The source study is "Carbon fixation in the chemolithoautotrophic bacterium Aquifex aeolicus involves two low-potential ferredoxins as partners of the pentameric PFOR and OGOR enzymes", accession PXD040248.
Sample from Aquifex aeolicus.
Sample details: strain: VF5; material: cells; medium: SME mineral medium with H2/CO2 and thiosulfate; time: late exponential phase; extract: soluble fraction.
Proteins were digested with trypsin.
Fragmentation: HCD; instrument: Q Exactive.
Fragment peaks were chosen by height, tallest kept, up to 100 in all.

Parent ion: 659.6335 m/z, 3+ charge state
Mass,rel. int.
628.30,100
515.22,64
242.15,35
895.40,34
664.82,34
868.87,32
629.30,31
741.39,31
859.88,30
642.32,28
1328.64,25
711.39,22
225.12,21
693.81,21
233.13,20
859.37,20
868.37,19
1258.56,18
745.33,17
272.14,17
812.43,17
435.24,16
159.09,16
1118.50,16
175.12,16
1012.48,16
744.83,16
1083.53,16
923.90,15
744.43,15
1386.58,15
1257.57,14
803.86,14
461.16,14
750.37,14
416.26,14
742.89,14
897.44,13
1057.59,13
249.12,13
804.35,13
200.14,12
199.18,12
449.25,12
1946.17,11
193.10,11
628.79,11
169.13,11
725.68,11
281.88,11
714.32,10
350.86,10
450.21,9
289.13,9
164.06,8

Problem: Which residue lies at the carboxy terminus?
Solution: Lysine, K.

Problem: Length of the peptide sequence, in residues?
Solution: Residue count: 15.

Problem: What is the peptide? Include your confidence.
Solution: LQEGYEC[Propionamide]ADWYIC[Carbamidomethyl]KK
How sure: 90%

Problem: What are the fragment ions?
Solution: [(435.24, "y3"), (711.39, "y5"), (1012.48, "y7"), (1083.53, "y8"), (1257.57, "y9"), (629.30, "y9 2+"), (693.81, "y10 2+"), (803.86, "y12 2+"), (868.37, "y13 2+"), (242.15, "b2"), (859.37, "y13-H2O 2+"), (859.88, "y13-NH3 2+"), (923.90, "y14-NH3 2+"), (225.12, "b2-NH3"), (159.09, "imm W"), (868.87, "y13 2+ isotope")]